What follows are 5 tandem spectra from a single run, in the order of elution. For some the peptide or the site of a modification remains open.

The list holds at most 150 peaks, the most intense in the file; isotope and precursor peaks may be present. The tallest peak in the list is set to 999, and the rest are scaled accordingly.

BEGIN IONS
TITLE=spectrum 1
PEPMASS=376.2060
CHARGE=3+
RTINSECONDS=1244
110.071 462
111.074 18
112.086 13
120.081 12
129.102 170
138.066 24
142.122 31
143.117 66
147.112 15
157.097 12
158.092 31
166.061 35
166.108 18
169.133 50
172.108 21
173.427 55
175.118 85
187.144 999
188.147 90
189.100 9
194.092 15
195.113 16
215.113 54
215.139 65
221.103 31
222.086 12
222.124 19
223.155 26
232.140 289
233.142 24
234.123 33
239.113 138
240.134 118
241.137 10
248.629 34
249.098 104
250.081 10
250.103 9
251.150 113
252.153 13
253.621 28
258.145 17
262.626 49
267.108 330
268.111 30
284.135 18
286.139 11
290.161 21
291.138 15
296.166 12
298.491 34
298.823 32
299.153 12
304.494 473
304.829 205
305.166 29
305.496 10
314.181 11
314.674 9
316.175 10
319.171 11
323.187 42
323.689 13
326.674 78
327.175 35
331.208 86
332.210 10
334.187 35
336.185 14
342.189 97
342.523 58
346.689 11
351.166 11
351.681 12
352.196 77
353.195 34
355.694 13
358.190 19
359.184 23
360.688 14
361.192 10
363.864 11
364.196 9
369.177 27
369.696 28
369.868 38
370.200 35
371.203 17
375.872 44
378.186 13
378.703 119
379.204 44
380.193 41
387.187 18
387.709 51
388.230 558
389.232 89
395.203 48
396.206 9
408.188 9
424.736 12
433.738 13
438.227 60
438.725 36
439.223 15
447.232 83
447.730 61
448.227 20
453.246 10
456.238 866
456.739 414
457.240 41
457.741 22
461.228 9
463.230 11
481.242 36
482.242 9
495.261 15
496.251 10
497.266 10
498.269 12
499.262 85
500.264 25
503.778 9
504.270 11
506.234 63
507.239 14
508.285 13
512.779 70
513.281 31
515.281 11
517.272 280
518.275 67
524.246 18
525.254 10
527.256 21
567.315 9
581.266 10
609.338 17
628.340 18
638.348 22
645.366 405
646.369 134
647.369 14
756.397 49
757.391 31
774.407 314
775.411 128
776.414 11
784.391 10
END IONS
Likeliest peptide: TLHEKEGVGR with an M+1 precursor
Chance of being right: 0.99
Modifications: none
Molecular formula: C47H80N16O16
Taxon: [Clostridium] asparagiforme
Order not fixed by the main ion series: none
Peak identities: 110.071 [Imm-H] | 111.074 [Imm-H 13C] | 112.086 [Imm-R-17] | 129.102 [internal GV-28] | 157.097 [internal GV] | 158.092 [y(1)-17] | 166.108 [y(3)^2] | 175.118 [y(1)] | 187.144 [a(2)] | 188.147 [a(2) 13C] | 215.113 [y(2)-17] | 215.139 [b(2)] | 223.155 [internal LH-28] | 232.140 [y(2)] | 233.142 [y(2) 13C] | 239.113 [internal HE-28] | 240.134 [internal EK-18] | 241.137 [internal EK-18 13C] | 249.098 [internal HE-18] | 250.103 [internal HE-18 13C] | 251.150 [internal LH] | 252.153 [internal LH 13C] | 258.145 [internal EK] | 267.108 [internal HE] | 268.111 [internal HE 13C] | 286.139 [internal EGV] | 296.166 [b(5)-18^2] | 304.494 [y(8)^3] | 304.829 [y(8)^3 13C] | 305.166 [y(8)^3 13C2] | 314.181 [y(3)-17] | 314.674 [y(6)-17^2] | 323.187 [y(6)^2] | 323.689 [y(6)^2 13C] | 331.208 [y(3)] | 332.210 [y(3) 13C] | 334.187 [b(3)-18] | 342.189 [y(9)^3] | 342.523 [y(9)^3 13C] | 352.196 [b(3)] | 360.688 [b(6)-18^2] | 361.192 [b(6)-18^2 13C] | 369.177 [internal EKE-18] | 369.696 [b(6)^2] | 369.868 [precursor-18^3] | 370.200 [precursor-18^3 13C] | 375.872 [precursor^3] | 378.703 [y(7)-18^2] | 379.204 [y(7)-18^2 13C] | 380.193 [internal LHE] | 387.187 [internal EKE] | 387.709 [y(7)^2] | 388.230 [y(4)] | 389.232 [y(4) 13C] | 395.203 [internal HEK] | 396.206 [internal HEK 13C] | 447.232 [y(8)-18^2] | 447.730 [y(8)-18^2 13C] | 453.246 [a(4)] | 456.238 [y(8)^2] | 456.739 [y(8)^2 13C] | 457.240 [y(8)^2 13C2] | 457.741 [y(8)^2 13C3] | 463.230 [b(4)-18] | 481.242 [b(4)] | 482.242 [b(4) 13C] | 499.262 [y(5)-18] | 500.264 [y(5)-18 13C] | 503.778 [y(9)-18^2] | 504.270 [y(9)-17^2] | 508.285 [internal LHEK] | 512.779 [y(9)^2] | 513.281 [y(9)^2 13C] | 517.272 [y(5)] | 518.275 [y(5) 13C] | 524.246 [internal HEKE] | 525.254 [internal HEKE 13C] | 609.338 [b(5)] | 628.340 [y(6)-17] | 645.366 [y(6)] | 646.369 [y(6) 13C] | 647.369 [y(6) 13C2] | 756.397 [y(7)-18] | 774.407 [y(7)] | 775.411 [y(7) 13C] | 776.414 [y(7) 13C2]

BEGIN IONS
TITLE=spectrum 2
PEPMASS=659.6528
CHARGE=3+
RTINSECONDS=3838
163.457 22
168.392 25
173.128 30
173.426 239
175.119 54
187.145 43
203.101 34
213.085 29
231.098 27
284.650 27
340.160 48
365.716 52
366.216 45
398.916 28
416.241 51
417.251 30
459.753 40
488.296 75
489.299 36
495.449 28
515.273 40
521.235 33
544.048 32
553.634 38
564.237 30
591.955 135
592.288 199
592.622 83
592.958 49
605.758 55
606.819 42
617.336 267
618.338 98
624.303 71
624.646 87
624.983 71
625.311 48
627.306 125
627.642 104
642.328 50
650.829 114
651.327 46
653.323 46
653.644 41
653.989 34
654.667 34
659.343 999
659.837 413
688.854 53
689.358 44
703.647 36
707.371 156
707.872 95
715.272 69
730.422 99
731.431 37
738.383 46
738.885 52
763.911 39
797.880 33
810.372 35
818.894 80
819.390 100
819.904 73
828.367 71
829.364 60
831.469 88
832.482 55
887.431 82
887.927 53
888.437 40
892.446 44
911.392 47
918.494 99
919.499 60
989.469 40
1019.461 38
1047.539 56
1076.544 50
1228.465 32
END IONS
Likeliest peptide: TTHC[+58.0055]VDLTESTIEANKR with an M+1 precursor
Chance of being right: 0.90
Peak identities: 175.119 [y(1)] | 203.101 [b(2)] | 213.085 [internal TE-18] | 231.098 [internal TE] | 340.160 [b(3)] | 365.716 [y(6)^2] | 366.216 [y(6)^2 13C] | 416.241 [y(7)^2] | 417.251 [y(3)] | 459.753 [y(8)^2] | 488.296 [y(4)] | 489.299 [y(4) 13C] | 515.273 [y(9)-18^2] | 564.237 [b(10)-18^2] | 591.955 [y(15)^3] | 592.288 [y(15)^3 13C] | 592.622 [y(15)^3 13C2] | 592.958 [y(15)^3 13C3] | 617.336 [y(5)] | 618.338 [y(5) 13C] | 653.323 [precursor-18^3] | 653.644 [precursor-17^3] | 688.854 [y(12)^2] | 689.358 [y(12)^2 13C] | 715.272 [b(6)] | 730.422 [y(6)] | 731.431 [y(6) 13C] | 738.383 [y(13)^2] | 738.885 [y(13)^2 13C] | 810.372 [y(14)-17^2] | 818.894 [y(14)^2] | 819.390 [y(14)^2 13C] | 828.367 [b(7)] | 829.364 [b(7) 13C] | 831.469 [y(7)] | 887.431 [y(15)^2] | 887.927 [y(15)^2 13C] | 911.392 [b(8)-18] | 918.494 [y(8)] | 919.499 [y(8) 13C] | 1047.539 [y(9)]

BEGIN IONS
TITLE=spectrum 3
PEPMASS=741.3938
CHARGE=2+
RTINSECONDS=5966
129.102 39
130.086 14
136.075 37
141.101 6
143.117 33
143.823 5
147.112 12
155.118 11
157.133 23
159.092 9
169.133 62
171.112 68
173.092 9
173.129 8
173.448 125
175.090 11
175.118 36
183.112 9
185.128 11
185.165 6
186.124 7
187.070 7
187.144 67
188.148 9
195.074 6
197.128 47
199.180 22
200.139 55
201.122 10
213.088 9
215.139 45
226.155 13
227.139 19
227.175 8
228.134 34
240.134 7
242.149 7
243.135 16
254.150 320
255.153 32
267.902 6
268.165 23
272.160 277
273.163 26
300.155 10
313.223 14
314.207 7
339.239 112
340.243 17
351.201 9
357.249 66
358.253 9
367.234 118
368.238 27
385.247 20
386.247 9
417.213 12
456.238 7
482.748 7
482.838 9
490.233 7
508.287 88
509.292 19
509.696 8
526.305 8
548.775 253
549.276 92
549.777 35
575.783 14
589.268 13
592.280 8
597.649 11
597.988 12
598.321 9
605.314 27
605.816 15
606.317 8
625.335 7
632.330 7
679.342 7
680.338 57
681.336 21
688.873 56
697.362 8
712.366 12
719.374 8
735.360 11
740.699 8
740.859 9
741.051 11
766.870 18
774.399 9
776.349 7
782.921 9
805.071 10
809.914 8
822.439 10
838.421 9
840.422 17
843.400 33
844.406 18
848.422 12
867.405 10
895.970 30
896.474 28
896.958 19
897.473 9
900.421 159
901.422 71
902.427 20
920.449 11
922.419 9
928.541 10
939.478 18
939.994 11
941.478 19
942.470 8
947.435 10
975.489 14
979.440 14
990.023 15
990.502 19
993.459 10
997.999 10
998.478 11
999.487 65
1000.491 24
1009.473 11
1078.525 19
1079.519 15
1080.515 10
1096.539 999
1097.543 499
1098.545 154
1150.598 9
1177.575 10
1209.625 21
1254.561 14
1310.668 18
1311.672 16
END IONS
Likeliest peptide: VATIPVGYGDGYLR with an M+1 precursor
Chance of being right: 0.99
Modifications: none
Molecular formula: C68H105N17O20
Order not fixed by the main ion series: V1-A2, G9-D10, G11-L13
Peak identities: 136.075 [Imm-Y] | 143.117 [a(2)] | 169.133 [internal PV-28] | 171.112 [b(2)] | 173.092 [internal AT] | 175.118 [y(1)] | 187.144 [internal TI-28] | 188.148 [internal TI-28 13C] | 197.128 [internal PV] | 215.139 [internal TI] | 254.150 [b(3)-18] | 255.153 [b(3)-18 13C] | 272.160 [b(3)] | 273.163 [b(3) 13C] | 357.249 [a(4)] | 358.253 [a(4) 13C] | 367.234 [b(4)-18] | 368.238 [b(4)-18 13C] | 385.247 [b(4)] | 386.247 [b(4) 13C] | 417.213 [internal PVGY] | 508.287 [y(4)] | 509.292 [y(4) 13C] | 548.775 [y(10)^2] | 549.276 [y(10)^2 13C] | 549.777 [y(10)^2 13C2] | 605.314 [y(11)^2] | 605.816 [y(11)^2 13C] | 606.317 [y(11)^2 13C2] | 680.338 [y(6)] | 681.336 [y(6) 13C] | 843.400 [y(7)] | 844.406 [y(7) 13C] | 900.421 [y(8)] | 901.422 [y(8) 13C] | 902.427 [y(8) 13C2] | 999.487 [y(9)] | 1000.491 [y(9) 13C] | 1078.525 [y(10)-18] | 1079.519 [y(10)-18 13C] | 1080.515 [y(10)-18 13C2] | 1096.539 [y(10)] | 1097.543 [y(10) 13C] | 1098.545 [y(10) 13C2] | 1209.625 [y(11)] | 1310.668 [y(12)] | 1311.672 [y(12) 13C]

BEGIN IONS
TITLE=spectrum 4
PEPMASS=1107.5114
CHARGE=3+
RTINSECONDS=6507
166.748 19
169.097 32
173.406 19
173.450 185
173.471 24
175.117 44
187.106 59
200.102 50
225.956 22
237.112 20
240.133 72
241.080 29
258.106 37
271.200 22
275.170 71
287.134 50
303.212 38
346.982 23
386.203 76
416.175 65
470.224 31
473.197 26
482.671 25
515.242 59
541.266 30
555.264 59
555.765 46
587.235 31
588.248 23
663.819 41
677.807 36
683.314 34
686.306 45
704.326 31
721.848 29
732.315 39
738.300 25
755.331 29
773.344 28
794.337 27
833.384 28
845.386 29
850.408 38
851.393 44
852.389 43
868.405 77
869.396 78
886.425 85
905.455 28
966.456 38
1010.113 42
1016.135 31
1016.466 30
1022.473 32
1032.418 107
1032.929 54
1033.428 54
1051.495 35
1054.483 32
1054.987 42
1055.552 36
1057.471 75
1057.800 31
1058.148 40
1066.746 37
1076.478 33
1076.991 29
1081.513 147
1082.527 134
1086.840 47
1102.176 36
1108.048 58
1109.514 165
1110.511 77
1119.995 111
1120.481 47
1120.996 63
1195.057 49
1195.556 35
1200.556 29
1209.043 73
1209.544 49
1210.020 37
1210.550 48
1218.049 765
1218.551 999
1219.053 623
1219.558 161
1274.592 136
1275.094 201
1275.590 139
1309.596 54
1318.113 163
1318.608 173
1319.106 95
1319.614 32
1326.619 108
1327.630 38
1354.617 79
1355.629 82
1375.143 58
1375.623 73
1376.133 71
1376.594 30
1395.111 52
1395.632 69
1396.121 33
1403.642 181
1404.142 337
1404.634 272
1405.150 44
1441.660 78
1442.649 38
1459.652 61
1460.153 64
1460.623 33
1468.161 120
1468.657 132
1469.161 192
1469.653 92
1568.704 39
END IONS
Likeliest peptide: none found

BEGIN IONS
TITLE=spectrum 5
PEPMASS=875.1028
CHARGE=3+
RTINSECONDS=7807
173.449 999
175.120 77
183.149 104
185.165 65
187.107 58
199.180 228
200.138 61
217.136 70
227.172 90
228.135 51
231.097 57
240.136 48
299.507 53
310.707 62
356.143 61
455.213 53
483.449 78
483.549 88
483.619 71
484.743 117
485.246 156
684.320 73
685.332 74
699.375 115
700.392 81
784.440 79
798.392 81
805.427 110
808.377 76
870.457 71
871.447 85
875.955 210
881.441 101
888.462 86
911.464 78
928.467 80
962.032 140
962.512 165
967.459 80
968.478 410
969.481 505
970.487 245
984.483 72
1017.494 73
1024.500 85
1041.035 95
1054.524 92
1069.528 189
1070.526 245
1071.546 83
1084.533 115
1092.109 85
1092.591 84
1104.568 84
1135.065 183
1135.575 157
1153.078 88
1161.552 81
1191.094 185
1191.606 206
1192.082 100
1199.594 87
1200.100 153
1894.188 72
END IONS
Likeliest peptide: ALPEEVTQGTLEGDITPGDITFYR with an M+1 precursor
Chance of being right: 0.90
Modifications: none
Molecular formula: C116H180N28O41
Order not fixed by the main ion series: A1-I15, G18-D19, I20-T21, F22-Y23
Peak identities: 175.120 [y(1)] | 484.743 [y(8)^2] | 485.246 [y(3)] | 699.375 [y(5)] | 871.447 [y(7)] | 968.478 [y(8)] | 969.481 [y(8) 13C] | 970.487 [y(8) 13C2] | 1069.528 [y(9)] | 1070.526 [y(9) 13C]

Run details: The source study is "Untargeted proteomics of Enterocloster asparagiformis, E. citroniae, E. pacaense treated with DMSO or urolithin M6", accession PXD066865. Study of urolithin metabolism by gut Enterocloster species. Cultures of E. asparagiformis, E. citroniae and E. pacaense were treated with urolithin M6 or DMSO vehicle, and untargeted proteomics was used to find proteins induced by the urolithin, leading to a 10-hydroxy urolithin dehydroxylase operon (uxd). Conditions of this sample: material: cell lysate; treatment: vehicle (DMSO); time: 4 h. Proteolysis: trypsin. Tandem mass spectra were obtained on Orbitrap Fusion.